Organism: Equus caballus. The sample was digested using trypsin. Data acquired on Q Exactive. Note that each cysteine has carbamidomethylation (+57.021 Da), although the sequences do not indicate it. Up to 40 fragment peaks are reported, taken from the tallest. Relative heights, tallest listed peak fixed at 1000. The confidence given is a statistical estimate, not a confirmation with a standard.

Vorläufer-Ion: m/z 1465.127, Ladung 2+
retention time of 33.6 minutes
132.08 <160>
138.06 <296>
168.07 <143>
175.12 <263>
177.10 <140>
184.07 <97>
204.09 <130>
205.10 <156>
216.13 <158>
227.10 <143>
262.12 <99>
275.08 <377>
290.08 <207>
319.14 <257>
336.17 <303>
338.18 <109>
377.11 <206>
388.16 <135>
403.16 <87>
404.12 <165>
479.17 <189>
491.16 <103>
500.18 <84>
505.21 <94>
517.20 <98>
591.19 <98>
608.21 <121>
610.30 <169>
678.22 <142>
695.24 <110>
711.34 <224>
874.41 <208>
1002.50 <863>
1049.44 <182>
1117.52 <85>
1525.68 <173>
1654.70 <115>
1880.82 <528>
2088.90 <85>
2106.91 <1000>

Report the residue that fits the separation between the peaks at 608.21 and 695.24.
Gap: 87.03 | Match: serine (S) | Residue mass: 87.03

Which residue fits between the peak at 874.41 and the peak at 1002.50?
The step is 128.09; lysine (K) has residue mass 128.09 and matches it.

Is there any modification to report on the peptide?
None.

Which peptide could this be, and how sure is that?
GFNCESKPEPEETCFDKYTGNTYR
Confidence in the match: 99%

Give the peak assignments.
175.12: y1 +R; 338.18: y2 +Y; 610.30: y5 +GNT; 711.34: y6 +T; 874.41: y7 +Y; 1002.50: y8 +K; 1117.52: y9 +D; 1525.68: y12 +TCF; 1654.70: y13 +E; 1880.82: y15 +PE; 2106.91: y17 +PE; 205.10: b2 +GF; 319.14: b3 +N; 479.17: b4 +C; 608.21: b5 +E; 695.24: b6 +S; 1049.44: b9 +KPE; 2088.90: y17-H2O; 591.19: b5-NH3; 678.22: b6-NH3; 177.10: a2; 216.13: internal-SK; 227.10: internal-PE; 262.12: internal-FN; 275.08: internal-NC; 290.08: internal-CE; 377.11: internal-CES; 404.12: internal-NCE; 491.16: internal-NCES; 505.21: internal-CESK

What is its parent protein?
Fibronectin (FN1, Q28377), residues 84 to 107.